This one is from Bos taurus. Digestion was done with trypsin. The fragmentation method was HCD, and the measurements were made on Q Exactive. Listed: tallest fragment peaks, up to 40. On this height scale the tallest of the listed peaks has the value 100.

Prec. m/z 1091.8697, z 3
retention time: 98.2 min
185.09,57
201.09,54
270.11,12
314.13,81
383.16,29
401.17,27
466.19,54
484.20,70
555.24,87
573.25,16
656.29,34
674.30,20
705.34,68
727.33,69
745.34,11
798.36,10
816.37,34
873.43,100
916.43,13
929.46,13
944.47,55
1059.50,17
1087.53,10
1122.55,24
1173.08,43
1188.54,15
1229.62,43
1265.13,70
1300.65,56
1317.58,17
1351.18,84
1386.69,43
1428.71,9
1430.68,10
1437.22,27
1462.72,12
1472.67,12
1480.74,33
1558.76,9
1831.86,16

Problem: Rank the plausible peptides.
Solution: (+42.01)-AAESTATAAITAELVSADKIEEDAPAPSTSADK (confidence 0.99)

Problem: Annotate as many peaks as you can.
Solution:
b2+ 185.09
int AE 201.09
b3+ 314.13
b4-H2O+ 383.16
b4+ 401.17
b5-H2O+ 484.20
b6-H2O+ 555.24
b6+ 573.25
b7-H2O+ 656.29
b7+ 674.30
y7+ 705.34
b8-H2O+ 727.33
b8+ 745.34
b9-H2O+ 798.36
b9+ 816.37
y9+ 873.43
y18++ 916.43
b10+ 929.46
y10+ 944.47
y11+ 1059.50
y22++ 1122.55
y23++ 1173.08
y12+ 1188.54
y24++ 1229.62
y25++ 1265.13
y26++ 1300.65
y13+ 1317.58
y27++ 1351.18
y28++ 1386.69
y29-NH3++ 1428.71
y29++ 1437.22
y30++ 1480.74
y15+ 1558.76
y18+ 1831.86

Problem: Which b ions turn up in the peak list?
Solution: b2, b3, b4, b6, b7, b8, b9 and b10.

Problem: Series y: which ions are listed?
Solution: y7, y9, y10, y11, y12, y13, y15, y18, y22, y23, y24, y25, y26, y27, y28, y29 and y30.

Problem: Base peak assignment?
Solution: The m/z 873.43 peak is y9+, meaning the last 9 residues (PAPSTSADK), charge 1+.